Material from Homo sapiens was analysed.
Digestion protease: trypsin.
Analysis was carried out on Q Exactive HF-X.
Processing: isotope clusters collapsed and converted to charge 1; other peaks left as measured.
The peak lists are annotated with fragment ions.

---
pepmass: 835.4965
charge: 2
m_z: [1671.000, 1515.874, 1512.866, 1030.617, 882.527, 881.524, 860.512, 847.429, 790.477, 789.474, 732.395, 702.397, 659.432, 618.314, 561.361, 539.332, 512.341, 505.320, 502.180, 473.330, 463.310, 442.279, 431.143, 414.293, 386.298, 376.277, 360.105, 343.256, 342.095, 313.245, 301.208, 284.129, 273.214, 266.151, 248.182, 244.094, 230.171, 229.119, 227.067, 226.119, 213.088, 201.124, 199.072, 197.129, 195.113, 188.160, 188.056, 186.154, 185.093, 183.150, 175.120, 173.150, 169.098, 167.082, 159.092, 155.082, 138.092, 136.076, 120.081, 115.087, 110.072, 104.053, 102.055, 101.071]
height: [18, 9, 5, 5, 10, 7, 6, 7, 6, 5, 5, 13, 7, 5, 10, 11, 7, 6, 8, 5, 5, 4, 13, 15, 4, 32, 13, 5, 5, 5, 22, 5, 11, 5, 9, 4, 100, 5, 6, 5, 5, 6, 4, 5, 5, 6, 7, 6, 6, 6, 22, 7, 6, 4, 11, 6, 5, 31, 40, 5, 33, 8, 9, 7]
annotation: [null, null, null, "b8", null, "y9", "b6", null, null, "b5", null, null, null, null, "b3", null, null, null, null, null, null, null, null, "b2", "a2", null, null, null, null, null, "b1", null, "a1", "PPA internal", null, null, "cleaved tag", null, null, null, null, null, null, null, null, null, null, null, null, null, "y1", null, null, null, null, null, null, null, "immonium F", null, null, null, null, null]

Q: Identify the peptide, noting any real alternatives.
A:
  (+229.16)-ALFLDALGPPAVTR (prob. 99%)